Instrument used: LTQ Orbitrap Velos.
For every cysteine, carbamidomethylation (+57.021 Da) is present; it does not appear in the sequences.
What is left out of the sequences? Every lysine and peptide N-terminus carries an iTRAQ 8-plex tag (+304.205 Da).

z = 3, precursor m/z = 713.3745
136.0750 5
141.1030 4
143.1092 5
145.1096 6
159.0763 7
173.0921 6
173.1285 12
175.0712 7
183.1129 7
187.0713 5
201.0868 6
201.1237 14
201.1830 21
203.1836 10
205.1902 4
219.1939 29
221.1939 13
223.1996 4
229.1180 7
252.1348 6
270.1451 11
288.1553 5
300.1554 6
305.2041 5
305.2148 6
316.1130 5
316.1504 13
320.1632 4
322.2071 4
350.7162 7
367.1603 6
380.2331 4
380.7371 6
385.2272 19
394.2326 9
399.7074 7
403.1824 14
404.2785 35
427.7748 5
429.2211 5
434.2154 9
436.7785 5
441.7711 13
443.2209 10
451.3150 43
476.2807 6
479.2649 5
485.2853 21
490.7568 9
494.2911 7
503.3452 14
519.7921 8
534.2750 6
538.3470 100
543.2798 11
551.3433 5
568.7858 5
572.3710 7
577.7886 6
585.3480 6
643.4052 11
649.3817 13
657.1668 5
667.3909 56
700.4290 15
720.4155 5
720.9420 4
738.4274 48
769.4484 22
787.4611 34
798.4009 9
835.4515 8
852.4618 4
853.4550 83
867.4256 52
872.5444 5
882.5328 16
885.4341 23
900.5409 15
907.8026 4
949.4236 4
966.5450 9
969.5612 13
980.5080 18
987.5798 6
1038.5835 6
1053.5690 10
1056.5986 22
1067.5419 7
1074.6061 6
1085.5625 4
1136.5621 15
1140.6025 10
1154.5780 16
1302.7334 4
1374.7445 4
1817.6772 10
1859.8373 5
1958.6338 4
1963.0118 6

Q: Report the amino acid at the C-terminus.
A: Lysine (K)

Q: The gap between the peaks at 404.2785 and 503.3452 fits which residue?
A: The separation is 99.0667, consistent with valine (V) at residue mass 99.0684.

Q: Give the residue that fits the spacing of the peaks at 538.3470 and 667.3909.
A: The difference is 129.0439, which corresponds to glutamate (E), residue mass 129.0426.

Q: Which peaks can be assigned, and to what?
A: [(538.3470, "y2"), (853.4550, "y5"), (667.3909, "y3"), (867.4256, "b6-H2O"), (738.4274, "y4"), (451.3150, "y1"), (404.2785, "b1"), (787.4611, "b6-H3PO4"), (885.4341, "b6"), (980.5080, "b7-H2O"), (1154.5780, "b9-H2O"), (700.4290, "b5-H3PO4"), (900.5409, "b7-H3PO4"), (201.1237, "SL internal"), (403.1824, "SSLD internal"), (503.3452, "b2"), (316.1504, "SLD internal"), (649.3817, "y3-H2O"), (173.1285, "SL-CO internal"), (643.4052, "b4-H3PO4"), (270.1451, "SLS-H2O internal"), (1140.6025, "y8"), (1053.5690, "y7"), (798.4009, "b5"), (966.5450, "y6"), (835.4515, "y5-H2O"), (159.0763, "DA-CO internal"), (1067.5419, "b8-H2O"), (183.1129, "SL-H2O internal"), (572.3710, "b3-H3PO4"), (229.1180, "LD internal"), (175.0712, "SS internal"), (173.0921, "AE-CO internal"), (305.2148, "whole tag"), (987.5798, "b8-H3PO4"), (300.1554, "LDA internal"), (201.0868, "AE internal"), (1074.6061, "b9-H3PO4"), (316.1130, "DAE internal"), (720.4155, "y4-H2O"), (187.0713, "DA internal"), (288.1553, "SLS internal"), (1302.7334, "b11-H3PO4"), (1085.5625, "b8")]

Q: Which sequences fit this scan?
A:
- VVS(ph)AGSLSSLDAESK, confident, 99%

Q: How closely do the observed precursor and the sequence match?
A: m/z calculated: 713.3782. Resulting error: -5.2 ppm.

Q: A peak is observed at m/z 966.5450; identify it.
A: The ion observed at m/z 966.5450 is y6. It represents the last 6 residues (LDAESK), charge 1+.

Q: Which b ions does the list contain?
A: b1, b2, b5, b6 and b8.

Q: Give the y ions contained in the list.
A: y1, y2, y3, y4, y5, y6, y7 and y8.